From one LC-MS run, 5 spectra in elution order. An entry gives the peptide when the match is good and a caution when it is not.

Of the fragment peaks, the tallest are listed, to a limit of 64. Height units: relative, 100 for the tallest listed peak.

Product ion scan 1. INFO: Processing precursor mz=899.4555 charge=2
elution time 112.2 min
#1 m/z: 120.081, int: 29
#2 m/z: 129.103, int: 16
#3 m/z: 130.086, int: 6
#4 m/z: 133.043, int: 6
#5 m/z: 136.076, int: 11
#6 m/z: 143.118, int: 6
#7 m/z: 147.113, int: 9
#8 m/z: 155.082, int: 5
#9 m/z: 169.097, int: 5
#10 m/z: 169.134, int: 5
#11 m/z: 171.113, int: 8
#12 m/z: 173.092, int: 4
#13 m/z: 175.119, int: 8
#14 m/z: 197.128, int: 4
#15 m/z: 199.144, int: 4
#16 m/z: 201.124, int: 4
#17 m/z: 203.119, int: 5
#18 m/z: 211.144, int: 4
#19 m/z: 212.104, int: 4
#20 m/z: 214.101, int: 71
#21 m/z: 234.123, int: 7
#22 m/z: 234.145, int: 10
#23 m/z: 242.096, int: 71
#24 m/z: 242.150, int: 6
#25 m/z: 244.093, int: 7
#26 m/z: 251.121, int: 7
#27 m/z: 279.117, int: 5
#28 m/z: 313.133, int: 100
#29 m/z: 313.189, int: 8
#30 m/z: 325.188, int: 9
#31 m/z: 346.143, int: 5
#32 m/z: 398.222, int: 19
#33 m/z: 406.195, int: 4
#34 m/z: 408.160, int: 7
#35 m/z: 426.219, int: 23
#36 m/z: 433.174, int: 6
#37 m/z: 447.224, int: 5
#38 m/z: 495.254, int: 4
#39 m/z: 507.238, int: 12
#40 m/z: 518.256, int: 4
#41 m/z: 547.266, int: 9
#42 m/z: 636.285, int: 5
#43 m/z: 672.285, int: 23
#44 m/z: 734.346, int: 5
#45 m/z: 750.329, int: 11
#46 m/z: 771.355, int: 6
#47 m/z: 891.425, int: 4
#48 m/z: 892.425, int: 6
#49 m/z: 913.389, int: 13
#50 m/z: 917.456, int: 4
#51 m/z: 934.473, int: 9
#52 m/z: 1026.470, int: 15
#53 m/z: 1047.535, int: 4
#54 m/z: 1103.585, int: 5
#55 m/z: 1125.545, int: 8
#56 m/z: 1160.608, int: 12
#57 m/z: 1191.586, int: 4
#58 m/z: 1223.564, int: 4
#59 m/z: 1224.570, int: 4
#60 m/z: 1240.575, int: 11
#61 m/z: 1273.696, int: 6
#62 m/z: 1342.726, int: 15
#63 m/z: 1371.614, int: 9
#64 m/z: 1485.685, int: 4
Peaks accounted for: 147.11 [y1 +K]; 495.25 [y4 +NAY]; 934.47 [y8]; 1047.54 [y9 +L]; 279.12 [b2 +FM]; 408.16 [b3 +E]; 129.10 [y1-H2O]; 130.09 [y1-NH3]; 251.12 [a2]; 120.08 [F immonium]; 136.08 [Y immonium]
Best match: FMEIMVLPN(deam)INNAYK
Estimated probability: 0.15
Runners-up: FMEIMVLPNIN(deam)NAYK (0.10); FMEIMVLPNINNAYK as its M+1 isotope (0.05); something unlisted (0.70)

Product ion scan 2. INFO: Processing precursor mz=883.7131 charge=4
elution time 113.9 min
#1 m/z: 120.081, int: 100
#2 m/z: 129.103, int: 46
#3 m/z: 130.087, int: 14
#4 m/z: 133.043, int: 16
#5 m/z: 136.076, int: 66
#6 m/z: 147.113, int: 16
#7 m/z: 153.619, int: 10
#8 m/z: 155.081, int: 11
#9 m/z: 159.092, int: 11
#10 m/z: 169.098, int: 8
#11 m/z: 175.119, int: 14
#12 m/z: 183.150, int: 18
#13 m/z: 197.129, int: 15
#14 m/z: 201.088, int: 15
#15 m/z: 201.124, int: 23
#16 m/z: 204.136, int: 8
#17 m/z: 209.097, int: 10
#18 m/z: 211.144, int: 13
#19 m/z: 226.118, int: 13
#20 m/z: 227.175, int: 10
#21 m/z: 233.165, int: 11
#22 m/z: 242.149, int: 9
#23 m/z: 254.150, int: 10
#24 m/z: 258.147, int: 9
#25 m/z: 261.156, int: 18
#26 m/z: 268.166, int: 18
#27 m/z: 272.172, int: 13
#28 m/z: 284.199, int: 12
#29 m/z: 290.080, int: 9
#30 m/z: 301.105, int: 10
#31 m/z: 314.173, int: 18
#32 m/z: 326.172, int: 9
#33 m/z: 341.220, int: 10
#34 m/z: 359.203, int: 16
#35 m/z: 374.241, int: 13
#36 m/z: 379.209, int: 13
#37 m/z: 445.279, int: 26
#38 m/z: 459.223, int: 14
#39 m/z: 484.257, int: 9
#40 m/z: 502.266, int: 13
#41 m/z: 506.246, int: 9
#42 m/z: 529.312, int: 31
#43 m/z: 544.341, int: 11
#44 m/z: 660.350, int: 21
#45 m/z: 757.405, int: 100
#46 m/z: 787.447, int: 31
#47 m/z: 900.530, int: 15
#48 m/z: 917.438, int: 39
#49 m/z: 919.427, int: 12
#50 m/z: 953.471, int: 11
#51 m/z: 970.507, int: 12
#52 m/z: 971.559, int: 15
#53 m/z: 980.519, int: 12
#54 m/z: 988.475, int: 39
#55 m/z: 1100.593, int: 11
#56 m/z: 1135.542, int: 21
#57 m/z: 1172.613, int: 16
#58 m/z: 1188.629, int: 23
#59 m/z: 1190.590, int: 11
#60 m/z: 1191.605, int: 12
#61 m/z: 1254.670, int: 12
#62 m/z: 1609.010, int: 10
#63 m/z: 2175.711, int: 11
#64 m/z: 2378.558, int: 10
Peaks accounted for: 147.11 [y1 +K]; 261.16 [y2 +N]; 374.24 [y3 +I]; 445.28 [y4 +A]; 544.34 [y5 +V]; 201.12 [b2 +TV]; 787.45 [b7]; 900.53 [b8 +I]; 971.56 [b9 +A]; 1188.63 [b11 +C(cam)G]; 129.10 [y1-H2O]; 130.09 [y1-NH3]; 970.51 [y18-H2O 2+]; 1191.61 [y23-H2O 2+]; 242.15 [internal LAG]; 258.15 [internal GIS]; 268.17 [internal PGL]; 284.20 [internal IVA]; 379.21 [internal IQH]; 120.08 [F immonium]; 133.04 [C(cam) immonium]; 136.08 [Y immonium]
Best match: TVRPGLYIAC(cam)GISGQIQHLAGM(ox)QDSGFIVAINK as its M+1 isotope
Estimated probability: 0.85
Runners-up: something unlisted (0.15)

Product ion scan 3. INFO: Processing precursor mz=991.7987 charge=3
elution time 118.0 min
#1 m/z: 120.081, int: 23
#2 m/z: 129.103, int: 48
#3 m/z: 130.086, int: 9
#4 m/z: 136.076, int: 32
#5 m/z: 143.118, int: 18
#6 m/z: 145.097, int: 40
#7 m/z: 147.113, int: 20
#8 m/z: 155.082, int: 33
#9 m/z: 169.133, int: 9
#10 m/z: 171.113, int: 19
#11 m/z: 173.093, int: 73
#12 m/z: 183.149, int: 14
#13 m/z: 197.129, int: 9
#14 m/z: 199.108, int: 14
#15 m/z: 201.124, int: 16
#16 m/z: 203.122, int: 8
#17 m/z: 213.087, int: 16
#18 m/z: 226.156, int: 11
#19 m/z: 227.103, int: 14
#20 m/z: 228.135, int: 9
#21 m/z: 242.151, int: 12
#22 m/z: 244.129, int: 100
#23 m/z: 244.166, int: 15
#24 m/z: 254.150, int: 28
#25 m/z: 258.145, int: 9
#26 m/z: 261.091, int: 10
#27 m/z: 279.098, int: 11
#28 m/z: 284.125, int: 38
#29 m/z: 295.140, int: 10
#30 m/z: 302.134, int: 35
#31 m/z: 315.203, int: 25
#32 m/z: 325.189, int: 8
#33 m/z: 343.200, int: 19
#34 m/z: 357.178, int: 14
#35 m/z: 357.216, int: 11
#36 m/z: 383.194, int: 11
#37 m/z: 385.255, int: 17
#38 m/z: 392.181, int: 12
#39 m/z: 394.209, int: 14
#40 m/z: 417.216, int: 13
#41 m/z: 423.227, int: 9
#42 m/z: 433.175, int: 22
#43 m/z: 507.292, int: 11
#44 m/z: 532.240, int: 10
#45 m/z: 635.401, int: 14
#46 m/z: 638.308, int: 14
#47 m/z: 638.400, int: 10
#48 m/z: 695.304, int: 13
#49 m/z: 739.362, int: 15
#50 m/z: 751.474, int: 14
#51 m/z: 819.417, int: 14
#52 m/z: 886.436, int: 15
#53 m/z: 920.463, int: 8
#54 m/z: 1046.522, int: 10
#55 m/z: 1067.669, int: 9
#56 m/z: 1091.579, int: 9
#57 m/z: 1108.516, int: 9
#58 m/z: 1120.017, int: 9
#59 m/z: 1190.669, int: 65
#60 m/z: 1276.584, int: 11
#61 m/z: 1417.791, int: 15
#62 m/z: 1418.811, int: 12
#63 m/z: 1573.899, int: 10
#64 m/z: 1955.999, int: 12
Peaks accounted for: 147.11 [y1 +K]; 423.23 [y3 +FE]; 638.31 [y5 +TN]; 739.36 [y6 +T]; 886.44 [y7 +F]; 1276.58 [y10 +NEF]; 1120.02 [y19 2+]; 173.09 [b2 +TA]; 244.13 [b3 +A]; 343.20 [b4 +V]; 129.10 [y1-H2O]; 130.09 [y1-NH3]; 258.15 [y2-H2O]; 155.08 [b2-H2O]; 325.19 [b4-H2O]; 1108.52 [b20-H2O 2+]; 145.10 [a2]; 315.20 [a4]; 242.15 [internal AAV]; 357.18 [internal LNE]; 392.18 [internal LYD]; 120.08 [F immonium]; 136.08 [Y immonium]
Best match: TAAVLYDVGN(deam)DYDKGLNEFFTTNFEK as its M+1 isotope
Estimated probability: 0.85
Runners-up: something unlisted (0.15)

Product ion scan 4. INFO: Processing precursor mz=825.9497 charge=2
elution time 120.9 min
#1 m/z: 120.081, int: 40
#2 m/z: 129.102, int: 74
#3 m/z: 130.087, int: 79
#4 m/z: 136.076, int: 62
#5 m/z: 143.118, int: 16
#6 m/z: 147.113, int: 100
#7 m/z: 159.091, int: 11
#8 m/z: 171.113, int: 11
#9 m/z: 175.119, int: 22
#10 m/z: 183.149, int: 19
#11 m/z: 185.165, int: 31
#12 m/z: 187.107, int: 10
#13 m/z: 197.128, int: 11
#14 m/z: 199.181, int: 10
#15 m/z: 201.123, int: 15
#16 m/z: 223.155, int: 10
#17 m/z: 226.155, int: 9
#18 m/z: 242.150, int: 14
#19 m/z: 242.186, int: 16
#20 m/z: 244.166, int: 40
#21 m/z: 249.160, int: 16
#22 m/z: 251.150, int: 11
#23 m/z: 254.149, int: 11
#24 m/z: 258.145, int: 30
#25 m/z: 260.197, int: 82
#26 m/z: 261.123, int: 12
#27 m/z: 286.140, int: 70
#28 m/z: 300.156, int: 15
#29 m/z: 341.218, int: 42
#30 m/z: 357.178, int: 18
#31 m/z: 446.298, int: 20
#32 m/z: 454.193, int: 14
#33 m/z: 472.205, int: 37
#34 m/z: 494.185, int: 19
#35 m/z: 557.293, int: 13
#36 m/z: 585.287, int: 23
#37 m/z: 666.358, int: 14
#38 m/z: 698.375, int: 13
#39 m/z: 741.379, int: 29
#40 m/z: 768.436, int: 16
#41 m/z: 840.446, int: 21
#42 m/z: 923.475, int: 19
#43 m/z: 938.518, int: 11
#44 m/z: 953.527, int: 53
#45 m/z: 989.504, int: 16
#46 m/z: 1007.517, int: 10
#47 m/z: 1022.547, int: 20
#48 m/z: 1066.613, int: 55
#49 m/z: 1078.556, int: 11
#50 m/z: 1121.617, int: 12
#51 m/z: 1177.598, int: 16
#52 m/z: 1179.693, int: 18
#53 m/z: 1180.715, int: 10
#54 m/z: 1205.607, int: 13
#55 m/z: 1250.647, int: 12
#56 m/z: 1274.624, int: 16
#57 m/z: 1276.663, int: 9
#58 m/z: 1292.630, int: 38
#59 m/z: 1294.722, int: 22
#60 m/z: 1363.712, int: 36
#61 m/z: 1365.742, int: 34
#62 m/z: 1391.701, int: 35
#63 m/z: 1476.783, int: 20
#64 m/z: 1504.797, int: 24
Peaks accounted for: 147.11 [y1 +K]; 260.20 [y2 +I]; 446.30 [y4 +SV]; 741.38 [y7 +GSE(na)]; 840.45 [y8 +V]; 953.53 [y9 +L]; 1066.61 [y10 +I]; 1179.69 [y11 +I]; 1294.72 [y12 +D]; 768.44 [y15 2+ +GIA]; 286.14 [b3 +DGI]; 357.18 [b4 +A]; 472.21 [b5 +D]; 585.29 [b6 +I]; 698.38 [b7 +I]; 1205.61 [b12]; 1292.63 [b13 +S]; 1391.70 [b14 +V]; 1504.80 [b15 +I]; 129.10 [y1-H2O]; 130.09 [y1-NH3]; 242.19 [y2-H2O]; 454.19 [b5-H2O]; 1274.62 [b13-H2O]; 258.15 [a3]; 557.29 [a6]; 1363.71 [a14]; 1476.78 [a15]; 143.12 [internal GI-CO]; 171.11 [internal GI]; 187.11 [internal SV]; 242.15 [internal GIA]; 300.16 [internal IAD]
Best match: DGIADIILVGSESVIK + a sodium ion in place of a proton (+21.982 Da) (site open)
Estimated probability: 0.90

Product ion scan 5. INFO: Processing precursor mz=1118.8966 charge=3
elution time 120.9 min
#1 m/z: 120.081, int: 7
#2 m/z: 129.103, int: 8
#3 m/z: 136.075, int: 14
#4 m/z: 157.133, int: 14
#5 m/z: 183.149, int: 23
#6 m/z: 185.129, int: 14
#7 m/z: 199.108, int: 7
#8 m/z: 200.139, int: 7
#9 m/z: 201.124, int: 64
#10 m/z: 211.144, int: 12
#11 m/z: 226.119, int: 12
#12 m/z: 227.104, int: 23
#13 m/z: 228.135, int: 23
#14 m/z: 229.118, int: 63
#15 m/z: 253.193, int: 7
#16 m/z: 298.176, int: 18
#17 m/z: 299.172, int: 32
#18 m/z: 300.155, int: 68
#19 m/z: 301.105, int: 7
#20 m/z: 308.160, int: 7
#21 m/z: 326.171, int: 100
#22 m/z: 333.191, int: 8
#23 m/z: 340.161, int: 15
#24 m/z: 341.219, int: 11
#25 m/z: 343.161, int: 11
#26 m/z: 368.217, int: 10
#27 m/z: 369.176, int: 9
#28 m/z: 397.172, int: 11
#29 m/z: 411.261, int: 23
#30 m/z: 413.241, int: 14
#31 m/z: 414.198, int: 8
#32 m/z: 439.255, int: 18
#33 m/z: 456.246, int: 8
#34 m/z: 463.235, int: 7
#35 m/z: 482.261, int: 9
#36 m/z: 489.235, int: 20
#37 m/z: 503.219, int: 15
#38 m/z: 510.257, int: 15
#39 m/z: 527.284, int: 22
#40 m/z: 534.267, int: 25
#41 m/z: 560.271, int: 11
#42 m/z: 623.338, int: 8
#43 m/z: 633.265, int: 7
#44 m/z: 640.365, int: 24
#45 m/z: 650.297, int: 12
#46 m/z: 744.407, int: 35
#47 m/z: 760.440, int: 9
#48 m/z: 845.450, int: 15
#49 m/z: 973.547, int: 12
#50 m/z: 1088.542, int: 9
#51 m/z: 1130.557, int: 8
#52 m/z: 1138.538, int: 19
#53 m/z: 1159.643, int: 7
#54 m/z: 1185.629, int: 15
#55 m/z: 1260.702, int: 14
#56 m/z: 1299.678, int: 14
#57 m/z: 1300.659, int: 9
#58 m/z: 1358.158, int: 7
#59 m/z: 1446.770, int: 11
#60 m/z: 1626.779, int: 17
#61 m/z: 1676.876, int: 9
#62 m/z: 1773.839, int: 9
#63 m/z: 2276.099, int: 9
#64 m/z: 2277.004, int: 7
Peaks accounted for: 333.19 [y2 +WK]; 534.27 [y4 +SN]; 744.41 [y6 +PL]; 845.45 [y7 +T]; 973.55 [y8 +K]; 1185.63 [y10 +PD]; 1299.68 [y11 +N]; 1626.78 [y14 +PDD]; 1773.84 [y15 +F]; 1138.54 [y19 2+]; 229.12 [b2 +DI]; 300.16 [b3 +A]; 413.24 [b4 +L]; 527.28 [b5 +N]; 640.37 [b6 +L]; 129.10 [y1-H2O]; 510.26 [b5-NH3]; 623.34 [b6-NH3]; 201.12 [a2]; 157.13 [internal IA-CO]; 183.15 [internal LP-CO]; 185.13 [internal IA]; 199.11 [internal TP]; 200.14 [internal LN-CO]; 211.14 [internal LP]; 226.12 [internal PQ]; 228.14 [internal LN]; 298.18 [internal PLS]; 299.17 [internal ALN]; 326.17 [internal PID]; 340.16 [internal PQN]; 341.22 [internal LNL]; 439.26 [internal LPID]; 650.30 [internal PQNYF]; 120.08 [F immonium]; 136.08 [Y immonium]
Best match: DIALNLPIDIPQNYFPDDNPDKTPLSNWK as its M+1 isotope
Estimated probability: 0.98

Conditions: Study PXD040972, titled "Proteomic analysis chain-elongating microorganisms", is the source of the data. Cell pellets lysed by bead beating in TEAB/NaDOC/B-PER, TCA precipitation, reduction, alkylation, trypsin digestion, HLB SPE; nanoLC C18 (EASY-nLC 1200) with Q Exactive Plus Orbitrap, DDA top 10, label-free quantification. The sample: organism: Clostridium kluyveri-dominated enrichment culture; material: cell pellet; medium: mineral medium. Cleaved with trypsin. Fragmentation = HCD.